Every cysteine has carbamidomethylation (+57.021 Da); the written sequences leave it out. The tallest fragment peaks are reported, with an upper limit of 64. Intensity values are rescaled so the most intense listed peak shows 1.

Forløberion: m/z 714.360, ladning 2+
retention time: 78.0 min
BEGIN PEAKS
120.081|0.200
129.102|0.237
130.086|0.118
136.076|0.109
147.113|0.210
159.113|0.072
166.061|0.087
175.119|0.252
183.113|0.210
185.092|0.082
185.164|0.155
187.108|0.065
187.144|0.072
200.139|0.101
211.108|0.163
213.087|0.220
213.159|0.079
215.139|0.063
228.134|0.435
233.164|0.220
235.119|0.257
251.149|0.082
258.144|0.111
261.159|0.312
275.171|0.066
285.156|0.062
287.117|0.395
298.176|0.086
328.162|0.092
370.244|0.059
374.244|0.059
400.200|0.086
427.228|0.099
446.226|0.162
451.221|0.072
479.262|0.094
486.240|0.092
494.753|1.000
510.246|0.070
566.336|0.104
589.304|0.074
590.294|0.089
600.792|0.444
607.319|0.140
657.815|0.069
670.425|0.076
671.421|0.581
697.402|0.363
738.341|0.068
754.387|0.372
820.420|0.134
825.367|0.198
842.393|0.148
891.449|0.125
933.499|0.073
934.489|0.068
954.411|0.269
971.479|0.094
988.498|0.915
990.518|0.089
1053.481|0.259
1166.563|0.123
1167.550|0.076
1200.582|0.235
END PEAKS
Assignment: LNPDPHFQGFQK (high)
Chemical formula: C66H94N18O18 | Calculated mass: 1426.6993 Da | Protein: Holliday junction recognition protein (HJURP, Q8NCD3) | Order taken from the database: P3-D4, G9-F10
Fragment ions: 120.081 = immonium F; 129.102 = y1-H2O; 130.086 = y1-NH3; 147.113 = y1; 185.092 = int(PD-CO); 200.139 = a2; 211.108 = b2-NH3; 213.087 = int(PD); 228.134 = b2; 235.119 = int(PH); 258.144 = y2-NH3; 275.171 = y2; 446.226 = y7++; 479.262 = y4; 486.240 = y8-NH3++; 494.753 = y8++; 510.246 = int(PHFQ); 590.294 = y5-NH3; 600.792 = y10++; 607.319 = y5; 657.815 = y11++; 754.387 = y6; 891.449 = y7; 971.479 = y8-NH3; 988.498 = y8; 1200.582 = y10

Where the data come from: organism=Homo sapiens. Sample conditions: run type: fraction series; strain: HEK293; material: cells; dose: 250 µg peptide; fraction: 06. The digesting enzyme was trypsin. The spectra were recorded with HCD fragmentation.